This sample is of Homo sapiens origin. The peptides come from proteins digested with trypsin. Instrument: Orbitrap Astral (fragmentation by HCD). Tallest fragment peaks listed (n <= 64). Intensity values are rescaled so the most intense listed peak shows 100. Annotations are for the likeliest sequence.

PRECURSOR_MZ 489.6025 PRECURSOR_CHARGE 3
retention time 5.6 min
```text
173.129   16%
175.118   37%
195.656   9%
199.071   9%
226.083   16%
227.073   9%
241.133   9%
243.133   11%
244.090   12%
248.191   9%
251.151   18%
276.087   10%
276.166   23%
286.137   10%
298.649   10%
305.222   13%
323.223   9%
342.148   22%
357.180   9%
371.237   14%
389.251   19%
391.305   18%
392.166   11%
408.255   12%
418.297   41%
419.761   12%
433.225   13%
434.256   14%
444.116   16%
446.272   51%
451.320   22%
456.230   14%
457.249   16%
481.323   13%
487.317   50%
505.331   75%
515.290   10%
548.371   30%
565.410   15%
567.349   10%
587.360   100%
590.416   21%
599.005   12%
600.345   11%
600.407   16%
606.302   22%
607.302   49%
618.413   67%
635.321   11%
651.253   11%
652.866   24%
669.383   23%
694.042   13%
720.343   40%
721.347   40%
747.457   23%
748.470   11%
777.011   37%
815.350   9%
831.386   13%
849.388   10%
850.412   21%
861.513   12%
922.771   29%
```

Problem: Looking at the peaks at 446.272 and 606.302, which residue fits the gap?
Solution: The observed gap, 160.030, agrees with the residue mass of cysteine (C) with carbamidomethylation, 160.031.

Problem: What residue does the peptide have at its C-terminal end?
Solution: That is arginine (R).

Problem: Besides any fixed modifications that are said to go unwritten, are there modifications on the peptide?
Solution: Yep: a TMTpro tag on the N-terminus and carbamidomethylation on C6.

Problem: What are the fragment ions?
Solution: 175.12 = y1, 276.17 = y2, 389.25 = y3, 446.27 = y4, 606.30 = y5, 720.34 = y6, 849.39 = y7, 418.30 = b1, 505.33 = b2, 618.41 = b3, 747.46 = b4, 371.24 = y3-H2O, 831.39 = y7-H2O, 487.32 = b2-H2O, 600.41 = b3-H2O, 590.42 = a3

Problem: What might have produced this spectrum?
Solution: (tmtpro)-LSLENC(cam)GLTR (99%)